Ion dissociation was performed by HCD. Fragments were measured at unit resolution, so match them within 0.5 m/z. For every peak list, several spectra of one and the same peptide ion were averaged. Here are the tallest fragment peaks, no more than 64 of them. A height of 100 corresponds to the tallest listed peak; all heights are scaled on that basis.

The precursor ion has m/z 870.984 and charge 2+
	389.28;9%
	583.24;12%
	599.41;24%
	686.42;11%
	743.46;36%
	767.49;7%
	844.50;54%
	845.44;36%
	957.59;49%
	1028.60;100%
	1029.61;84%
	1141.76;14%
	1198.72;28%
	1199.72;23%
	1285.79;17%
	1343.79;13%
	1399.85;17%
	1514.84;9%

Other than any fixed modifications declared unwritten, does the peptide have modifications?
The answer is no.

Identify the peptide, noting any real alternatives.
AGVNGGSGIALTGSPITLR (prob. 99%)

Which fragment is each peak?
389.28: y3 | 583.24: b8-NH3 | 599.41: y5 | 686.42: y6 | 743.46: y7 | 767.49: b10-NH3 | 844.50: y8 | 845.44: y8 M+1 | 957.59: y9 | 1028.60: y10 | 1141.76: y11 | 1198.72: y12 | 1199.72: y12 M+1 | 1285.79: y13 | 1399.85: y15

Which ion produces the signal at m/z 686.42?
The m/z 686.42 peak is y6, meaning the last 6 residues (SPITLR), charge 1+.

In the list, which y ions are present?
y3, y5, y6, y7, y8, y9, y10, y11, y12, y13 and y15.

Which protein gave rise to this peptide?
Penicillin-binding protein activator LpoA (lpoA, P45464), residues 487 to 505.